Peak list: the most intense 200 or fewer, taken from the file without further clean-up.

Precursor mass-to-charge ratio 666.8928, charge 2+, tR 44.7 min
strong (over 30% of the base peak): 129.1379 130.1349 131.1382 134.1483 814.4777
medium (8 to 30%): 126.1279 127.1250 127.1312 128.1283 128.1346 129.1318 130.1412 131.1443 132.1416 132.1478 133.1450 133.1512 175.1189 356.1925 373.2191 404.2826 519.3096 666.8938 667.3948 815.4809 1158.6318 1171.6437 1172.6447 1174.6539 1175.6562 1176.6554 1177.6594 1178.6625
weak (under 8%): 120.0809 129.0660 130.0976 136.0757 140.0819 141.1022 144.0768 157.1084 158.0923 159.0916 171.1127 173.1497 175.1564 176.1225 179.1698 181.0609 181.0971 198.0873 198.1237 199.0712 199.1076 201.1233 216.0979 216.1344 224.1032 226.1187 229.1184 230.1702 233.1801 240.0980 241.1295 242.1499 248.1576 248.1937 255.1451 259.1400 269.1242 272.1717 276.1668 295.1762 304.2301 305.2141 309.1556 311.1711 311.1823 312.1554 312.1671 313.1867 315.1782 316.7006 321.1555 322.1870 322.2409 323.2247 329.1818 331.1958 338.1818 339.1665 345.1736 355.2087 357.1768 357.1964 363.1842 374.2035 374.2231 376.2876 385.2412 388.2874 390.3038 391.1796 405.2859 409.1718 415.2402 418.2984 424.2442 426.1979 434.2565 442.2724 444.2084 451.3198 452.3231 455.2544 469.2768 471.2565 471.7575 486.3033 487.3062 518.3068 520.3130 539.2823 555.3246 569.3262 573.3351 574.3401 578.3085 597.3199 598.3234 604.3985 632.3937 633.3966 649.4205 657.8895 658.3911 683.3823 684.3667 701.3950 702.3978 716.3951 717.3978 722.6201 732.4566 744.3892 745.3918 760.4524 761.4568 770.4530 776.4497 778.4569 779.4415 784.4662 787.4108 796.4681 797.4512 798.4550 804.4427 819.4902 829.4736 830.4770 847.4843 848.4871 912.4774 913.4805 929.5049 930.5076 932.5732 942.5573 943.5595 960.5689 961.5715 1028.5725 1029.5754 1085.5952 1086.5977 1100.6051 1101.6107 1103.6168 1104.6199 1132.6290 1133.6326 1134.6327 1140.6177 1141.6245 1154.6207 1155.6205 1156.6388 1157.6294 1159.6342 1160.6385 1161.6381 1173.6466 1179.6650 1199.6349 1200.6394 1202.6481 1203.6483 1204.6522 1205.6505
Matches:
1. (tmtpro)-VDLQSLPTR, 99%
Calculated monoisotopic mass: 1331.7734 Da
Mass error: -1.7 ppm
Matched intensity: 73%
Bonds covered: 8 of 8
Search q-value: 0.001
Organism: Rattus norvegicus
Order not shown by the fragments: none
Fragment annotation:
126.1279	tag reporter
127.1250	tag reporter
127.1312	tag reporter
128.1283	tag reporter
128.1346	tag reporter
129.1318	tag reporter
129.1379	tag reporter
130.1349	tag reporter
130.1412	tag reporter
131.1382	tag reporter
131.1443	tag reporter
132.1416	tag reporter
132.1478	tag reporter
133.1450	tag reporter
133.1512	tag reporter
134.1483	tag reporter
157.1084	y1-H2O
158.0923	y1-NH3
171.1127	PT-CO internal
175.1189	y1
176.1225	y1 isotope
181.0971	PT-H2O internal
198.0873	QS-H2O internal
199.1076	PT internal
201.1233	SL internal
216.0979	QS internal
229.1184	DL internal
242.1499	LQ internal
259.1400	y2-NH3
276.1668	y2
305.2141	whole tag
311.1711	LQS-H2O internal
329.1818	LQS internal
355.2087	y3-H2O
356.1925	y3-NH3
357.1768	DLQ internal
357.1964	y3-NH3 isotope
373.2191	y3
374.2231	y3 isotope
376.2876	a1
404.2826	b1
405.2859	b1 isotope
444.2084	DLQS internal
469.2768	y4-NH3
486.3033	y4
487.3062	y4 isotope
519.3096	b2
520.3130	b2 isotope
555.3246	y5-H2O
573.3351	y5
574.3401	y5 isotope
604.3985	a3
632.3937	b3
633.3966	b3 isotope
657.8895	precursor-H2O++
658.3911	precursor-H2O++ isotope
666.8938	precursor++
667.3948	precursor++ isotope
683.3823	y6-H2O
684.3667	y6-NH3
701.3950	y6
702.3978	y6 isotope
732.4566	a4
760.4524	b4
761.4568	b4 isotope
796.4681	y7-H2O
797.4512	y7-NH3
798.4550	y7-NH3 isotope
814.4777	y7
815.4809	y7 isotope
819.4902	a5
829.4736	b5-H2O
830.4770	b5-H2O isotope
847.4843	b5
848.4871	b5 isotope
912.4774	y8-NH3
913.4805	y8-NH3 isotope
929.5049	y8
930.5076	y8 isotope
932.5732	a6
942.5573	b6-H2O
943.5595	b6-H2O isotope
960.5689	b6
961.5715	b6 isotope

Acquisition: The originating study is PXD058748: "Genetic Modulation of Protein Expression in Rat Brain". Origin (species): Rattus norvegicus. Experimental condition: material: whole brain. Proteolysis: trypsin. Fragmentation by HCD; spectra measured on Orbitrap Fusion.